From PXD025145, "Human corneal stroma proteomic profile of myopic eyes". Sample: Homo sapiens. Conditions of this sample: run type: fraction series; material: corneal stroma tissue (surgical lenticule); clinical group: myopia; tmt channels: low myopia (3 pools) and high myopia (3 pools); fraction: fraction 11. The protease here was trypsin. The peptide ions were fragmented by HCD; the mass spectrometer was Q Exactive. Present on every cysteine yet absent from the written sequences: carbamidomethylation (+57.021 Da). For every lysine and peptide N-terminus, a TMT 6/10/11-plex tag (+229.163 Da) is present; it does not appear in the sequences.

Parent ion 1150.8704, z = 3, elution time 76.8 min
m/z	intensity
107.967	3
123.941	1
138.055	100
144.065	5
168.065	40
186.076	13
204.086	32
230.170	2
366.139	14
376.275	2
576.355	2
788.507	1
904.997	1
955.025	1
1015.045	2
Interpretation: no confident match
Observed mass: 3449.589 Da